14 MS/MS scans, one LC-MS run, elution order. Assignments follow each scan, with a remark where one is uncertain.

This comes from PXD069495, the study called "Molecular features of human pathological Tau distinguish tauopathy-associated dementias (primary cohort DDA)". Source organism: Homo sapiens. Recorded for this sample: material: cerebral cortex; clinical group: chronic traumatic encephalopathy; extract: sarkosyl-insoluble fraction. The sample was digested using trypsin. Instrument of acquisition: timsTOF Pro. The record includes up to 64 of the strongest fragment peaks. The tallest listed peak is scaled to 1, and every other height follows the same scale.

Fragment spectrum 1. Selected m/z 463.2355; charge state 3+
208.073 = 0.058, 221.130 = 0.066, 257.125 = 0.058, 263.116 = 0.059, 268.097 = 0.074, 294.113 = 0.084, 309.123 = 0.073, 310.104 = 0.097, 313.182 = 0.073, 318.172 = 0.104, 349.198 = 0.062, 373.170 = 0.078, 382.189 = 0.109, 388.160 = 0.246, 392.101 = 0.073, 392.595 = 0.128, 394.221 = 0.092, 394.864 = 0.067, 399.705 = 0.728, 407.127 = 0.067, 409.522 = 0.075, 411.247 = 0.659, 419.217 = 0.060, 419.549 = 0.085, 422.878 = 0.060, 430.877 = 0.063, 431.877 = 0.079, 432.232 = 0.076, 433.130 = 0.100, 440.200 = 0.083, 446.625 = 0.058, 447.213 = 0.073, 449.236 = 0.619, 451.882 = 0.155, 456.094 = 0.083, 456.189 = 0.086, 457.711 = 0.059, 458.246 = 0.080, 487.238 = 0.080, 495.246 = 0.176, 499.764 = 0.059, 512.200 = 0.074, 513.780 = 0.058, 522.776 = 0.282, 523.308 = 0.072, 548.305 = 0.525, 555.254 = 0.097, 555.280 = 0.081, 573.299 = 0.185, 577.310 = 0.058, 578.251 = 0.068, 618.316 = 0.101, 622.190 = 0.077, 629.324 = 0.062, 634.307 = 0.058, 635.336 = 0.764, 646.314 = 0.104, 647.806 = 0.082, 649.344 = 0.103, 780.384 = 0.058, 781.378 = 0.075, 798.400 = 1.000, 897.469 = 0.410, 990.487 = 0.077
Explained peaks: 411.247 (y3), 548.305 (y4), 635.336 (y5), 318.172 (y5++), 798.400 (y6), 399.705 (y6++), 897.469 (y7), 449.236 (y7++), 522.776 (y8++), 573.299 (y9++), 394.221 (y3-NH3), 618.316 (y5-NH3), 780.384 (y6-H2O), 781.378 (y6-NH3), 388.160 (int. YSH)
Matches:
1) NQTFVYSHVHR | confident
Protein's organism: Homo sapiens
Measured neutral mass: 1386.685 Da
Residues whose order the peaks leave open: N1-Q2, V9-R11

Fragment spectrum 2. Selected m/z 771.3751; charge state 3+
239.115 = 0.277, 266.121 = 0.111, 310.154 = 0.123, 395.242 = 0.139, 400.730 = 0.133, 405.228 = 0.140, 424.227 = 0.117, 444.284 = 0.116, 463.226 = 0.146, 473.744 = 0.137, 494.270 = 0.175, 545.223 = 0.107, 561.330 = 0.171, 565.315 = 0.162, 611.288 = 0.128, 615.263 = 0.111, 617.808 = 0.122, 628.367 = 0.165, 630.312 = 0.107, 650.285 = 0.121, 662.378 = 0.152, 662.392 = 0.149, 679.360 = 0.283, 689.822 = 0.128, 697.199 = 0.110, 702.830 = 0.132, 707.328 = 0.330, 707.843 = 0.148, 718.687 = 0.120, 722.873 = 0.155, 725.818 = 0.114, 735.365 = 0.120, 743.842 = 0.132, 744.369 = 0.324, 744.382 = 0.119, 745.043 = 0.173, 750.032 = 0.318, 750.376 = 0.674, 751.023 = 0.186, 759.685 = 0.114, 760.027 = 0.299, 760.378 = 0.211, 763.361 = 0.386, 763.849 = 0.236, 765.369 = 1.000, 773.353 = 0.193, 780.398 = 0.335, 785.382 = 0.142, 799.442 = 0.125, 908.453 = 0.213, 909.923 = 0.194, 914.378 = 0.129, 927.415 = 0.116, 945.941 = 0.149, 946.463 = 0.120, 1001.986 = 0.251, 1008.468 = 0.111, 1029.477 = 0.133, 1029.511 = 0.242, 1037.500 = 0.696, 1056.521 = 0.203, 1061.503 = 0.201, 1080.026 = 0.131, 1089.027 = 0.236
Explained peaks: 561.330 (y5), 662.378 (y6), 799.442 (y7), 946.463 (y8), 473.744 (y8++), 1061.503 (y9), 702.830 (y12++), 909.923 (y16++), 1001.986 (y18++), 1037.500 (y19++), 239.115 (b2), 310.154 (b3), 494.270 (b5), 565.315 (b6), 679.360 (b7), 780.398 (b8), 908.453 (b9), 405.228 (b4-H2O), 763.361 (b8-NH3), 765.369 (parent-H2O+++)
Matches:
1) HTALAANTQSQQN[Deamidated]M[Oxidation]HTTTLAR | probable
Protein's organism: Homo sapiens
Measured neutral mass: 2311.103 Da
Residues whose order the peaks leave open: H1-T2, L4-A5, S10-Q12, T17-R21

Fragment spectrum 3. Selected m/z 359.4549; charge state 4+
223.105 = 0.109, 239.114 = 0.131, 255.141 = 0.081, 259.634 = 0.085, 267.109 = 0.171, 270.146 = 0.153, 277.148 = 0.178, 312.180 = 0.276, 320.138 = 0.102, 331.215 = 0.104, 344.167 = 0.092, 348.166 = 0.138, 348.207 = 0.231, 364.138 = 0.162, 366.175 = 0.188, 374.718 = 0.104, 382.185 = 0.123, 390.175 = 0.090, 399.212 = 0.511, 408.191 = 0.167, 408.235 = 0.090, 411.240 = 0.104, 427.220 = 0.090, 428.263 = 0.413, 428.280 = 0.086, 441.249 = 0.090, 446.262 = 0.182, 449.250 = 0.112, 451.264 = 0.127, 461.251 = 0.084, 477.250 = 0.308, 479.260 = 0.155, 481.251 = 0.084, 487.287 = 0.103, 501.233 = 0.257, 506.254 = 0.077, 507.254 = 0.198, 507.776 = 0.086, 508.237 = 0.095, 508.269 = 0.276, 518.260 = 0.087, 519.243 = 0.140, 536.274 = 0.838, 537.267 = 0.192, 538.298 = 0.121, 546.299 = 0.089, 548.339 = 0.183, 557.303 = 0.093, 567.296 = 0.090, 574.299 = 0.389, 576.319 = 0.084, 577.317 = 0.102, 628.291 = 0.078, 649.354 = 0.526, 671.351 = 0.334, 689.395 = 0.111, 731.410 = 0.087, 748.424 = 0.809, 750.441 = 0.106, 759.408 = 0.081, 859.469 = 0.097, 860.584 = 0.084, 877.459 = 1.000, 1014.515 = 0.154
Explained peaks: 312.180 (y2), 399.212 (y3), 536.274 (y4), 649.354 (y5), 748.424 (y6), 374.718 (y6++), 877.459 (y7), 1014.515 (y8), 441.249 (y11+++), 382.185 (y3-NH3), 518.260 (y4-H2O), 519.243 (y4-NH3), 259.634 (y4-H2O++), 859.469 (y7-H2O), 239.114 (int. HE-CO), 267.109 (int. HE), 348.207 (int. PIH), 477.250 (int. PIHE), 479.260 (int. IHEV), 574.299 (int. PPIHE), 576.319 (int. PIHEV)
Matches:
1) LPPIHEVIHSHR | confident
Protein's organism: Homo sapiens
Measured neutral mass: 1433.790 Da
Residues whose order the peaks leave open: P2-I4, H11-R12

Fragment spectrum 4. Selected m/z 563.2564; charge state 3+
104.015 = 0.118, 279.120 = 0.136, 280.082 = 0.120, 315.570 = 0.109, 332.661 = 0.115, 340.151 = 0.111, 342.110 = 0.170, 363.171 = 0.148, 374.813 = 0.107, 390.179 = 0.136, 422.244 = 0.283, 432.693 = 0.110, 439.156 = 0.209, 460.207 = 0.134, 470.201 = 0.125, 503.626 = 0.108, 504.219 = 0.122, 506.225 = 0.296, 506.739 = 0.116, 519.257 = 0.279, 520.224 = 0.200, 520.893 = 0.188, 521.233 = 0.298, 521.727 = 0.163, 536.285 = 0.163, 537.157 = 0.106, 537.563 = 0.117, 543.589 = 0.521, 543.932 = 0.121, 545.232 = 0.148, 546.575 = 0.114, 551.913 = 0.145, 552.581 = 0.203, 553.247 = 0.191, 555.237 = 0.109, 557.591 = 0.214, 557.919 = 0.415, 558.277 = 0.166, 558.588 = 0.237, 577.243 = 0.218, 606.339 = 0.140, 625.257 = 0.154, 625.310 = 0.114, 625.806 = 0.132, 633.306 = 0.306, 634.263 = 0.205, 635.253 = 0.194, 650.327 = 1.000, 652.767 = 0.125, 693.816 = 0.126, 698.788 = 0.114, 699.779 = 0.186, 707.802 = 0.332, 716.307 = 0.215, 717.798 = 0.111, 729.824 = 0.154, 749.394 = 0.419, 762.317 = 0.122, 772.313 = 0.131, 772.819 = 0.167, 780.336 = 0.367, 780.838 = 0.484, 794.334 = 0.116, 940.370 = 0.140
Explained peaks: 422.244 (y3), 536.285 (y4), 650.327 (y5), 749.394 (y6), 625.310 (y10++), 780.336 (y12++), 439.156 (b3), 519.257 (y4-NH3), 633.306 (y5-NH3), 625.257 (b10-NH3++), 698.788 (b11-NH3++), 762.317 (b12-H2O++), 557.591 (parent-NH3+++), 390.179 (int. NFQ), 780.838 (y12++ isotope)
Matches:
1) KKELEEEVNNFQK and an iron(III) ion in place of three protons (+52.911 Da), position not fixed by the fragments | probable
Protein's organism: Homo sapiens
Measured neutral mass: 1686.747 Da

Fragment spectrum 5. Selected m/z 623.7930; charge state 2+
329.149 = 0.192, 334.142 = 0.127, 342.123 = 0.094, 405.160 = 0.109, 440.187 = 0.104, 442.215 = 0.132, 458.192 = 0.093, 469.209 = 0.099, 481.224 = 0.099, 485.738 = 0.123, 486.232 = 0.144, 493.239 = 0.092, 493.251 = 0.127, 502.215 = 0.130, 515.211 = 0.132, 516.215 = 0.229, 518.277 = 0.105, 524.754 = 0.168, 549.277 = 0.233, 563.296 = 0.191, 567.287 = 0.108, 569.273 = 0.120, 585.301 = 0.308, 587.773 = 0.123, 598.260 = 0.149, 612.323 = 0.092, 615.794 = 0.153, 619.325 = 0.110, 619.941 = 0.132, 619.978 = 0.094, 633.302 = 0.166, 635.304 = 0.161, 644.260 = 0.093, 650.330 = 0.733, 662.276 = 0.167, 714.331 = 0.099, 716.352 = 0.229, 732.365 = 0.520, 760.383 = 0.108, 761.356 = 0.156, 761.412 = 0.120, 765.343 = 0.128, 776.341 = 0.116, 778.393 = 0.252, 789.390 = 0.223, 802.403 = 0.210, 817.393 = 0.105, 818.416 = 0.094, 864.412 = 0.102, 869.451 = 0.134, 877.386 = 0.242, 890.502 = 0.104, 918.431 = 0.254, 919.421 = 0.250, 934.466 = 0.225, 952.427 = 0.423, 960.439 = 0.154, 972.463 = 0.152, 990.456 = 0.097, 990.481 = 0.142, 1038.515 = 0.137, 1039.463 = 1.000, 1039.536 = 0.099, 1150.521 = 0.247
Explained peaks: 329.149 (y3), 458.192 (y4), 515.211 (y5), 662.276 (y6), 761.356 (y7), 486.232 (b4), 585.301 (b5), 732.365 (b6), 789.390 (b7), 918.431 (b8), 644.260 (y6-H2O), 469.209 (b4-NH3), 567.287 (b5-H2O), 334.142 (int. FGE)
Matches:
1) KQNDVFGEAE[Dehydrated]Q | probable
Protein's organism: Homo sapiens
Measured neutral mass: 1245.571 Da
Residues whose order the peaks leave open: K1-D4, A9-Q11

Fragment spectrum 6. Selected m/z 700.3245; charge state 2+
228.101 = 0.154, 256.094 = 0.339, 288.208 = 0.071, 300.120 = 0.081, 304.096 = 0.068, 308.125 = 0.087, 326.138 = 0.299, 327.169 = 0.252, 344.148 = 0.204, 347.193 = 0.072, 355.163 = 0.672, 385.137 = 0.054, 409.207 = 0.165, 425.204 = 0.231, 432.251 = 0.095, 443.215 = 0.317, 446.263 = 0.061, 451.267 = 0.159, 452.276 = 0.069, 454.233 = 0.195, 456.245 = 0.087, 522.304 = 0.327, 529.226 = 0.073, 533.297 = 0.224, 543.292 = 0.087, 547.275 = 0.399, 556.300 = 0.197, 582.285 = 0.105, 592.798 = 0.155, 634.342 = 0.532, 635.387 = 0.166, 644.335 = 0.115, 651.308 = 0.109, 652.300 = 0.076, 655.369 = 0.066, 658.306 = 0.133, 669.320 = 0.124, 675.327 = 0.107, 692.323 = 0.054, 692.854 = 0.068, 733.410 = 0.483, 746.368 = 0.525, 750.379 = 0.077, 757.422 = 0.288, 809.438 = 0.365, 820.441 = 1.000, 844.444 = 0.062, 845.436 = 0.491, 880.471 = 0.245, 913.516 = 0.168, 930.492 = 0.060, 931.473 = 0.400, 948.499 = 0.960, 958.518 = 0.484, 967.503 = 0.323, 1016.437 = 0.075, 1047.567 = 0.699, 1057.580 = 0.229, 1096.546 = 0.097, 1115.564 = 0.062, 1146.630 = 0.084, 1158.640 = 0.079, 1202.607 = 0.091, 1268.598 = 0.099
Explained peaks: 451.267 (y3), 522.304 (y4), 635.387 (y5), 809.438 (y6), 880.471 (y7), 967.503 (y8), 1096.546 (y9), 1268.598 (y11), 304.096 (b3)
Matches:
1) MGDESAC[Propionamide]IAYIR | probable
Protein's organism: Homo sapiens
Measured neutral mass: 1398.634 Da
Residues whose order the peaks leave open: G2-D3, Y10-R12

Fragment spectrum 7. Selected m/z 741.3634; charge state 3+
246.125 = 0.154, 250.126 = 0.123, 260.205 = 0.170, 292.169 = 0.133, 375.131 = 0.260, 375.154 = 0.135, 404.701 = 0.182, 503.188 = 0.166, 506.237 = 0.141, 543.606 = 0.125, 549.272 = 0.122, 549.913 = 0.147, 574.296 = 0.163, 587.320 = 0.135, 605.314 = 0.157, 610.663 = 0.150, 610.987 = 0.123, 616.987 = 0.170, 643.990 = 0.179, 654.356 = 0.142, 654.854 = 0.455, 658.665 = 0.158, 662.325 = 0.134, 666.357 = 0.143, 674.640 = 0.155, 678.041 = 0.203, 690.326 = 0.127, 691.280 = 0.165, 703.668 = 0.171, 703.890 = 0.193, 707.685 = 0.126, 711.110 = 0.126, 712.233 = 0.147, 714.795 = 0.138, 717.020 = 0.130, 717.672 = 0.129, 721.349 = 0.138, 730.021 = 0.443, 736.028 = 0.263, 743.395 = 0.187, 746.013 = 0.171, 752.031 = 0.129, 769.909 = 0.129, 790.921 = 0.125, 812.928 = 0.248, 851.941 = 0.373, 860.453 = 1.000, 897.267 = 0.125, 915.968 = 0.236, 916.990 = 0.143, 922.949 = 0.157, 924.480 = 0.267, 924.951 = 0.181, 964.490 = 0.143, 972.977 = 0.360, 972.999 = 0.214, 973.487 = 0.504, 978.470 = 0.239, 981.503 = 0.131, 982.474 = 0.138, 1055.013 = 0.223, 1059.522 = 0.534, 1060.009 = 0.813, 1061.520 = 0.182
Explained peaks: 654.356 (y11++), 703.890 (y12++), 860.453 (y15++), 924.480 (y16++), 981.503 (y17++), 375.131 (b3), 503.188 (b4), 851.941 (y15-NH3++), 915.968 (y16-NH3++)
Matches:
1) N[Ammonia-loss]YNQPSEVTDRYDLGQVIK | unlikely
2) NYN[Ammonia-loss]QPSEVTDRYDLGQVIK | unlikely
Localization is not certain.
Measured neutral mass: 2221.068 Da

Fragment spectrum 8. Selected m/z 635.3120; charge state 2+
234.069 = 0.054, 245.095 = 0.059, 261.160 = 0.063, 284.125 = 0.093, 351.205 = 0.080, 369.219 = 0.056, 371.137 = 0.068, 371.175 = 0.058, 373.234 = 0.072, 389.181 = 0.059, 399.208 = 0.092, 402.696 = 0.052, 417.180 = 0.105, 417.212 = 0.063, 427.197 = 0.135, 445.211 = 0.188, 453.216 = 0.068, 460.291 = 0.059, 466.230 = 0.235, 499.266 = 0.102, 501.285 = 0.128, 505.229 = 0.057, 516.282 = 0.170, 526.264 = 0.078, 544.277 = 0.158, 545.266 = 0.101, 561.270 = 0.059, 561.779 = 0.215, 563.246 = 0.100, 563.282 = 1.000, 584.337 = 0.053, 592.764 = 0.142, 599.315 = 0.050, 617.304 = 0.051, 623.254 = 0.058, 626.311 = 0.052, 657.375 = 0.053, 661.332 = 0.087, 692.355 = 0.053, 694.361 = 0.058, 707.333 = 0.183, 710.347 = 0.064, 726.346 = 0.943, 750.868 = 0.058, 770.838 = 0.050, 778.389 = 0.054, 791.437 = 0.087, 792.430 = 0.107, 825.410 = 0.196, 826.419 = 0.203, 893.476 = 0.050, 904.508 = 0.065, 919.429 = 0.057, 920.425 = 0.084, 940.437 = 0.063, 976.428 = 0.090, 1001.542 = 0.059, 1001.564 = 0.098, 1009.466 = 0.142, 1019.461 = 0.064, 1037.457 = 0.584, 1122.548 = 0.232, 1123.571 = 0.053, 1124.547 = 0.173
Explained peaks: 351.205 (y3), 466.230 (y4), 563.282 (y5), 726.346 (y6), 825.410 (y7), 940.437 (y8), 1009.466 (y9), 505.229 (y9++), 1122.548 (y10), 561.779 (y10++), 261.160 (b2), 445.211 (b4), 544.277 (b5), 707.333 (b6), 919.429 (b8), 976.428 (b9), 545.266 (y5-H2O), 427.197 (b4-H2O), 526.264 (b5-H2O), 417.212 (a4), 516.282 (a5), 626.311 (parent-H2O++), 284.125 (int. S[Dehydrated]DV), 417.180 (int. PDGF), 826.419 (y7 isotope)
Matches:
1) FLS[Dehydrated]DVYPDGFK | likely
2) FLSD[Dehydrated]VYPDGFK | unlikely
Localization is not certain.
Protein's organism: Homo sapiens
Measured neutral mass: 1268.609 Da

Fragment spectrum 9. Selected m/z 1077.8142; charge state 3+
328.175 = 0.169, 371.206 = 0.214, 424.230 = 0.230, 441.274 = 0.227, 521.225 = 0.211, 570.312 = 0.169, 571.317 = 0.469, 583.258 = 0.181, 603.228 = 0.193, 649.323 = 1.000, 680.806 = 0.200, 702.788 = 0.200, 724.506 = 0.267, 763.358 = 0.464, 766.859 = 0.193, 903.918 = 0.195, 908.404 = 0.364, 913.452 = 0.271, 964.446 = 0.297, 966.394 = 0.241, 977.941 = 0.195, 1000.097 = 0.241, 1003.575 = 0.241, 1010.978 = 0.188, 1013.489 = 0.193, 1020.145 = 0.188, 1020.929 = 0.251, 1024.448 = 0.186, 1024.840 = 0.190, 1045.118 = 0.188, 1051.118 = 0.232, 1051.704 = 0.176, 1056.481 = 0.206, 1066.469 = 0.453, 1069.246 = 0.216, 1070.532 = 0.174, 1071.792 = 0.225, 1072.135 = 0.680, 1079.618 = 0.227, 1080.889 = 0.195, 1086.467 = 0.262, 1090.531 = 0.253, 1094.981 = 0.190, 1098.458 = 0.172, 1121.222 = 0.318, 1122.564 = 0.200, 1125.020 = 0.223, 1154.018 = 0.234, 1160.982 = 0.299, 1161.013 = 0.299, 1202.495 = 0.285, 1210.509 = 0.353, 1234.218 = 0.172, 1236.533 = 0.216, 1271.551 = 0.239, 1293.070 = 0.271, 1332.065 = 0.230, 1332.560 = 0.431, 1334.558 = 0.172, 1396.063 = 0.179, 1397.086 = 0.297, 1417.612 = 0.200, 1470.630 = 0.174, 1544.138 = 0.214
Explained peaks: 649.323 (y5), 763.358 (y6), 680.806 (y10++), 1417.612 (y11), 1210.509 (y19++), 1396.063 (y22++), 441.274 (b4), 570.312 (b5), 913.452 (b8), 1066.469 (b18++), 908.404 (y7-H2O), 1332.065 (b22-NH3++), 1056.481 (parent-CH4SO+++), 1071.792 (parent-H2O+++), 1072.135 (parent-NH3+++), 1332.560 (b22-NH3++ isotope)
Matches:
1) VDILENQTMDNHM[Dioxidation]QLGM[Oxidation]IC[Propionamide]YNPEFEK | unlikely
2) VDILENQTM[Dioxidation]DNHMQLGM[Oxidation]IC[Propionamide]YNPEFEK | unlikely
Localization is not certain.
Measured neutral mass: 3230.421 Da

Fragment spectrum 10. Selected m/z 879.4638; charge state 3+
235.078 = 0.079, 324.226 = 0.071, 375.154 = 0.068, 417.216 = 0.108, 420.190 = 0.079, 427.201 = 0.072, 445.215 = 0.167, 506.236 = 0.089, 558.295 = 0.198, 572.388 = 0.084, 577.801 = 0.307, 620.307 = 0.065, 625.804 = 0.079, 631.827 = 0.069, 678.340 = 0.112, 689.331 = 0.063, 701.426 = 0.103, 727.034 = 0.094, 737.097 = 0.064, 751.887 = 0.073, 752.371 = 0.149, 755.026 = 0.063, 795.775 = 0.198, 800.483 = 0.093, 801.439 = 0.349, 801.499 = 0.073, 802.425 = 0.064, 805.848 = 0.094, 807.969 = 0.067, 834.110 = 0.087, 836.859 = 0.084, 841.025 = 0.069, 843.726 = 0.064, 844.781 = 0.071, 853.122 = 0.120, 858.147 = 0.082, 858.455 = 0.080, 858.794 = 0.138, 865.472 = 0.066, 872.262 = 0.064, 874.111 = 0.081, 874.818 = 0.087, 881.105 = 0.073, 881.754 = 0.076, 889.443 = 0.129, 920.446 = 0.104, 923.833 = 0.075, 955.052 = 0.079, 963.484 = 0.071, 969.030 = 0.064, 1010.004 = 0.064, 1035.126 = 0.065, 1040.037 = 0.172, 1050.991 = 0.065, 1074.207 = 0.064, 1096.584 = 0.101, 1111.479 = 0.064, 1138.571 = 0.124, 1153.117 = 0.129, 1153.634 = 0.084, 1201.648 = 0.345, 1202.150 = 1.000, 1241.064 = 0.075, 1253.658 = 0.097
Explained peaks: 701.426 (y6), 800.483 (y7), 1040.037 (y18++), 1096.584 (y19++), 1153.117 (y20++), 1201.648 (y21++), 801.439 (y21+++), 235.078 (b2), 445.215 (b4), 558.295 (b5), 805.848 (b14++), 427.201 (b4-H2O), 417.216 (a4), 324.226 (int. PLI)
Matches:
1) SM[Oxidation]PLIGDHQDEDKQLIVELVVNK | probable
Protein's organism: Homo sapiens
Measured neutral mass: 2635.370 Da
Residues whose order the peaks leave open: S1-M2, G6-Q14, E18-K23

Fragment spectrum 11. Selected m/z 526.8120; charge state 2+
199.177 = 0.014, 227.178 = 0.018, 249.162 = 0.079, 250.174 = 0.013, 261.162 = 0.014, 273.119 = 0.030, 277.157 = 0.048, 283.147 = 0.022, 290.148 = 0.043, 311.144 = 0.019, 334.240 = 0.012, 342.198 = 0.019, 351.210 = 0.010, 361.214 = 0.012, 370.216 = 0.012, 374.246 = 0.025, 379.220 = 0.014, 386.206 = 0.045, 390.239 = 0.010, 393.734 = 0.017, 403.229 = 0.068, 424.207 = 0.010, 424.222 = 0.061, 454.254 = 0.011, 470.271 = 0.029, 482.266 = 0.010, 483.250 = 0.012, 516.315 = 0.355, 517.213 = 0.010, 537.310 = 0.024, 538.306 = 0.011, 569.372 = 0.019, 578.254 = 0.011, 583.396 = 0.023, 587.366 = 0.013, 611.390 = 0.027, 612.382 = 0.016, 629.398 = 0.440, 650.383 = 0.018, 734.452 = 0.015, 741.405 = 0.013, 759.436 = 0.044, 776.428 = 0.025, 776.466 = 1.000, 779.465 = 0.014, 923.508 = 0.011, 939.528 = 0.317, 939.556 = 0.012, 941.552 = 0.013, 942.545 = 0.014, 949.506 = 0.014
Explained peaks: 290.148 (y2), 403.229 (y3), 516.315 (y4), 629.398 (y5), 776.466 (y6), 939.528 (y7), 470.271 (y7++), 277.157 (b2), 424.222 (b3), 537.310 (b4), 650.383 (b5), 273.119 (y2-NH3), 386.206 (y3-NH3), 611.390 (y5-H2O), 612.382 (y5-NH3), 759.436 (y6-NH3), 249.162 (a2), 261.162 (int. FL), 374.246 (int. FLL)
Matches:
1) IYFLLLDR | confident
Protein's organism: Homo sapiens
Measured neutral mass: 1051.609 Da
Residues whose order the peaks leave open: D7-R8

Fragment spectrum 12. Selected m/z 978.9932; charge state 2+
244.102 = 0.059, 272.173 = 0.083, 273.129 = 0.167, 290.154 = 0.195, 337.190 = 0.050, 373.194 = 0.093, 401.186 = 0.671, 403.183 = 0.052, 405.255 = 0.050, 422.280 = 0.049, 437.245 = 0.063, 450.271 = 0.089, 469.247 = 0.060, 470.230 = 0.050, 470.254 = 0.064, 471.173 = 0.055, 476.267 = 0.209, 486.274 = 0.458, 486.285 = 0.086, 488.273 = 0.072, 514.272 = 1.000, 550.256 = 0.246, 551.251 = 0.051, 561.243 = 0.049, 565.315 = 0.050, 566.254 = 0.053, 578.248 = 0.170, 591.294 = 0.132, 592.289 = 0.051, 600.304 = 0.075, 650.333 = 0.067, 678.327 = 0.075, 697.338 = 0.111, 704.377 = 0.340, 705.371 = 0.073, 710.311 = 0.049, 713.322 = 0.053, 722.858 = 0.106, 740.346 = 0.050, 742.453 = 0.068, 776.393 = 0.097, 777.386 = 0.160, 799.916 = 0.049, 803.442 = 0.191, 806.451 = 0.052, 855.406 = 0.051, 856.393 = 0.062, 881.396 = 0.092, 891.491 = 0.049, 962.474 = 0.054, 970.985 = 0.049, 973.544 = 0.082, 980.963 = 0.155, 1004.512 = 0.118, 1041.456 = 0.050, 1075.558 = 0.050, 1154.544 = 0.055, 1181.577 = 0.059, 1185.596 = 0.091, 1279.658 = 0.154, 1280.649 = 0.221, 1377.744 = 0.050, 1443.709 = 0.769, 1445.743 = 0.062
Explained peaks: 272.173 (y2), 476.267 (y4), 591.294 (y5), 704.377 (y6), 803.442 (y7), 973.544 (y9), 1443.709 (y13), 273.129 (b2), 401.186 (b3), 514.272 (b4), 855.406 (b7), 1041.456 (b9), 1154.544 (b10), 373.194 (a3), 486.274 (a4), 471.173 (int. PDEE)
Matches:
1) [Formyl]-LMQIPDEEGIVIDGFPR | probable
Protein's organism: Homo sapiens
Measured neutral mass: 1955.972 Da
Residues whose order the peaks leave open: L1-M2, P5-E7, G14-F15, P16-R17

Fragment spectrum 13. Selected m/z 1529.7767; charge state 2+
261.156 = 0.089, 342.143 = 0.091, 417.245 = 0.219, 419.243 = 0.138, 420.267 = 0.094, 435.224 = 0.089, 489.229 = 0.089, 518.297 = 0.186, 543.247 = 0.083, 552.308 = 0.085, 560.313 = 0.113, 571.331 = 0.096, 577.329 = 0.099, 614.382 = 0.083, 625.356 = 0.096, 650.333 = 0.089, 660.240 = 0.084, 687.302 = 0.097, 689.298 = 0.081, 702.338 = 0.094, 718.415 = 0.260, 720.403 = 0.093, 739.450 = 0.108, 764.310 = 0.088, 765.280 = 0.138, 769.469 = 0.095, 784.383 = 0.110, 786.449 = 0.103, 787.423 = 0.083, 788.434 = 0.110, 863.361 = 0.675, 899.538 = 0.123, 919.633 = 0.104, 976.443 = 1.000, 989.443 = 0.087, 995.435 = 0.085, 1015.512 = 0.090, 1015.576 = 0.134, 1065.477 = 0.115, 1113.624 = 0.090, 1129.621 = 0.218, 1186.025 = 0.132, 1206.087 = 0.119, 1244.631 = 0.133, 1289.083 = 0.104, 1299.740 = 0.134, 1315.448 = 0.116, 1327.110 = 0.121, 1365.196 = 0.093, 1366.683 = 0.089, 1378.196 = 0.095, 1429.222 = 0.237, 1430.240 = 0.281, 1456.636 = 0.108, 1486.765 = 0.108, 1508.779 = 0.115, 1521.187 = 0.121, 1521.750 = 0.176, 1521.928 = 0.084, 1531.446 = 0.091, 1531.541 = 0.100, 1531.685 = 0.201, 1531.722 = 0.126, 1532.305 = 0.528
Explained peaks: 417.245 (y3), 518.297 (y4), 718.415 (y6), 1015.576 (y9), 1129.621 (y10), 1299.740 (y12), 863.361 (b8), 976.443 (b9), 787.423 (y7-H2O)
Matches:
1) [Formyl]-AFADAMEVIPSTLAENAGLNPISTVTELR | unlikely
Measured neutral mass: 3057.539 Da

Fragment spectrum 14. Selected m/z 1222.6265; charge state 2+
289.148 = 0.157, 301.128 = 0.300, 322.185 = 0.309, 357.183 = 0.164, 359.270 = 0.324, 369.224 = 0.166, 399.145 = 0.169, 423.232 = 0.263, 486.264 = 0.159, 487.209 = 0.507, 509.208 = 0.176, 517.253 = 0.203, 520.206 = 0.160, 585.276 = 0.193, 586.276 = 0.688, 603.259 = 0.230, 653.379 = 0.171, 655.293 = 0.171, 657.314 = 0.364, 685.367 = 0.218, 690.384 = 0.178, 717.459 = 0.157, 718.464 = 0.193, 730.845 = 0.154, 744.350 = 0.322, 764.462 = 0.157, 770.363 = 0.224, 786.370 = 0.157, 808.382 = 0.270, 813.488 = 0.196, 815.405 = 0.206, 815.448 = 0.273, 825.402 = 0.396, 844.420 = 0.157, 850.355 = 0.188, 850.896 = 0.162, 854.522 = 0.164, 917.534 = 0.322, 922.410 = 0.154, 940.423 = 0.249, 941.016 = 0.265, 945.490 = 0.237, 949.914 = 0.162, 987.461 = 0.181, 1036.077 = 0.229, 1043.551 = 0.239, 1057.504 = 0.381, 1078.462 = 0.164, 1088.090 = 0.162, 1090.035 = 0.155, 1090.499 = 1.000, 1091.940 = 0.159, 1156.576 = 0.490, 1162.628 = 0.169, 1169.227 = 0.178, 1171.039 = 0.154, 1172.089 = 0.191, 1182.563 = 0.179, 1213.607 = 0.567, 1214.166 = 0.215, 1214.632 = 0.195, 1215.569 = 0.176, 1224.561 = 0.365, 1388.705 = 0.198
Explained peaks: no ion series assigned
Matches: not identified
Measured neutral mass: 2443.238 Da